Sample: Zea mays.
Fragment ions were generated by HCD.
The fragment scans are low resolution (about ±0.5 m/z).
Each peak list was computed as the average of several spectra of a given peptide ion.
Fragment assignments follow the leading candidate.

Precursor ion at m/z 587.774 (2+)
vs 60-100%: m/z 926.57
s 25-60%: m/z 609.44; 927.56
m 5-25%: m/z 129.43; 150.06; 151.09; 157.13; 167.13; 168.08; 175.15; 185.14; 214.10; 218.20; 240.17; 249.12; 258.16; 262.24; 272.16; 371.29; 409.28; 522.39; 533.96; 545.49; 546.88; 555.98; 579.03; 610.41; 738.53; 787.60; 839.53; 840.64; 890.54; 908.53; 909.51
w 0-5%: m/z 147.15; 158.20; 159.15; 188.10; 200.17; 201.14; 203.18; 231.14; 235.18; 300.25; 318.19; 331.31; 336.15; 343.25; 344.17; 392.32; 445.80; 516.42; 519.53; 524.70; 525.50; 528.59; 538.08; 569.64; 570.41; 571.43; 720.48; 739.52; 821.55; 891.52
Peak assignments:
| m/z | ion |
|---|---|
| 175.15 | y1 |
| 262.24 | y2 |
| 409.28 | y3 |
| 522.39 | y4 |
| 609.44 | y5 |
| 738.53 | y6 |
| 839.53 | y7 |
| 926.57 | y8 |
| 249.12 | b2 |
| 336.15 | b3 |
| 157.13 | y1-H2O |
| 392.32 | y3-NH3 |
| 720.48 | y6-H2O |
| 821.55 | y7-H2O |
| 908.53 | y8-H2O |
| 231.14 | b2-H2O |
| 318.19 | b3-H2O |
| 610.41 | y5 13C |
| 739.52 | y6 13C |
| 840.64 | y7 13C |
| 927.56 | y8 13C |
Sequence: TM(+15.99)STESIFSR (99%)
PTMs: oxidation on M2 | Molecular formula: C48H79N13O19S | Matched intensity: 56% | Backbone bonds with an ion: 8 of 9 | Residues whose order the peaks leave open: T1-M2